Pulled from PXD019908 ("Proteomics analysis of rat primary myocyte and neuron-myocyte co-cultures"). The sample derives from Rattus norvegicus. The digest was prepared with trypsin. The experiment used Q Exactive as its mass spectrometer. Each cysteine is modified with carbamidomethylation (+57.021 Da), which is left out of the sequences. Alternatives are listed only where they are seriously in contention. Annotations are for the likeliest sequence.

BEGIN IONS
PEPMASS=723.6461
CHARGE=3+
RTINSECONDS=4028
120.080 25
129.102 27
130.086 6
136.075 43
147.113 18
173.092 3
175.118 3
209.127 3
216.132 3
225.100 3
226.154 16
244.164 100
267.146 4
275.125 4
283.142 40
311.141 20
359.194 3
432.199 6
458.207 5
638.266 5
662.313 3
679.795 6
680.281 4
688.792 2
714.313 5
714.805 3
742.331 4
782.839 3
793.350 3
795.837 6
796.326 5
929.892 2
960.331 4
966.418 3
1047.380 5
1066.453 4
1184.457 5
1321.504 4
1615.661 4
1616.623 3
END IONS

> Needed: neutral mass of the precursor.
Take the m/z, subtract 1.00728, multiply what remains by 3, and you get 2167.916 Da.

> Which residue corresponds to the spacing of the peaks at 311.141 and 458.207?
Subtraction gives 147.066, which matches the residue mass of phenylalanine (F) (147.068).

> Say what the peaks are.
| m/z | ion |
|---|---|
| 120.080 | imm. F |
| 129.102 | y1-H2O |
| 130.086 | y1-NH3 |
| 136.075 | imm. Y |
| 147.113 | y1 |
| 173.092 | internal-TA |
| 225.100 | internal-HS |
| 226.154 | y2-H2O |
| 244.164 | y2 |
| 275.125 | internal-HH |
| 283.142 | a2 |
| 311.141 | b2 |
| 359.194 | y3 |
| 432.199 | internal-FFH |
| 458.207 | b3 |
| 638.266 | b10²⁺ |
| 662.313 | y6 |
| 679.795 | b11-H2O²⁺ |
| 688.792 | b11²⁺ |
| 714.313 | y13²⁺ |
| 742.331 | b5 |
| 782.839 | y14²⁺ |
| 793.350 | y7 |
| 795.837 | b13-H2O²⁺ |
| 929.892 | y16²⁺ |
| 966.418 | b7 |
| 1066.453 | y10 |

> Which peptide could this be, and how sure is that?
  YFFFHHSHGDTMTAMDPK: 0.99